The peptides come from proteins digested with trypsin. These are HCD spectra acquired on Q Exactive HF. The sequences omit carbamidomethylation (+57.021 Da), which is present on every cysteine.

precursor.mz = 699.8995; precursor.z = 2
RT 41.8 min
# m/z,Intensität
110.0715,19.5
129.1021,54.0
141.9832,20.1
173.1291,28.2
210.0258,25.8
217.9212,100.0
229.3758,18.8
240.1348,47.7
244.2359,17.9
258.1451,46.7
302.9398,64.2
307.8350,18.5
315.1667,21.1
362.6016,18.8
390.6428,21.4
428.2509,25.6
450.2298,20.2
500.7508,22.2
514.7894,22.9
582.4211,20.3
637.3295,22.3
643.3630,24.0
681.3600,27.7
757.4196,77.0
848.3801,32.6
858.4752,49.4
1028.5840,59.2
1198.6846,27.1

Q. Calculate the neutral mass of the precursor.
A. Neutral mass: 1397.784 Da; formula: (m/z − 1.00728) × 2.

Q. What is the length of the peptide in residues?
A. Its length is 13 residues.

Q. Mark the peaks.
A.
757.4196 y6
858.4752 y7 +T
1028.5840 y9 +GL
514.7894 y9^2
1198.6846 y11 +GL
643.3630 y12^2 +S
258.1451 b3 +ISG
428.2509 b5 +LG
129.1021 y1-H2O
240.1348 b3-H2O
173.1291 a2
315.1667 internal SGLG

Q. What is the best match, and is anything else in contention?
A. ISGLGLTPEQKQK (confidence 99%)

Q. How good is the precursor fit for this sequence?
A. The calculated m/z is 699.9012, so the error is -2.4 ppm.